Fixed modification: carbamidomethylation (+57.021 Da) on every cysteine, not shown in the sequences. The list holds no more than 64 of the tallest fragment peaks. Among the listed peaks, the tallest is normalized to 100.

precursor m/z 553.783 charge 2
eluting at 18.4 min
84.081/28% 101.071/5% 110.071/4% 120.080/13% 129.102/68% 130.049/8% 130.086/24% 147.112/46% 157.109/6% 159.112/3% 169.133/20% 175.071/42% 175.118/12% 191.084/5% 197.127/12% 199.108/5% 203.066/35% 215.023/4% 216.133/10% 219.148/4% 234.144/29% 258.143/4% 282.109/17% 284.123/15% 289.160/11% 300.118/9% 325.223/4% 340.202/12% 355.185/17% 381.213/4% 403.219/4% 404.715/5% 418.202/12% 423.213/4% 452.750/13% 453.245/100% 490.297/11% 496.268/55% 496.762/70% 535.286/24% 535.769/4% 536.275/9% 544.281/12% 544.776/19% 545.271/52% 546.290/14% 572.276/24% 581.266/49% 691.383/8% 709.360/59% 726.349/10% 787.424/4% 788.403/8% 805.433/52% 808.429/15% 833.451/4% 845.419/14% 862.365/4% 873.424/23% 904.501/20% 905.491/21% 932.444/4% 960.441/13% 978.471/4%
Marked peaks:
- imm. K-NH3, 84.081
- imm. F, 120.080
- y1-H2O, 129.102
- y1-NH3, 130.086
- y1, 147.112
- a2, 175.071
- b2, 203.066
- y2-H2O, 216.133
- y2, 234.144
- b3-H2O, 284.123
- y3, 381.213
- y7++, 403.219
- y8++, 452.750
- y9++, 496.268
- y5, 535.286
- a5, 544.281
- precursor-H2O++, 544.776
- precursor-NH3++, 545.271
- b5, 572.276
- y6, 691.383
- b7, 726.349
- y7-H2O, 787.424
- y7-NH3, 788.403
- y7, 805.433
- a8, 845.419
- b8, 873.424
- y8, 904.501
- b9, 960.441
Best hit: DSVNRPGFSK, probability 0.99
Elemental formula: C47H75N15O16
Bonds covered: 8 of 9
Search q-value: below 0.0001
Species: Nasonia vitripennis
Precursor neutral mass: 1105.551 Da
Likely interfering peptide: DSPVKYEGGR [z=2] - y1 175.118, y3 289.160, b3 300.118, y4 418.202, y5 581.266, y6 709.360, y7 808.429

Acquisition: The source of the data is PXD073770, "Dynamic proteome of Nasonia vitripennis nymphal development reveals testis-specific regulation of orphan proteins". Taxon: Nasonia vitripennis. The digestion used trypsin. The instrument was Q Exactive HF.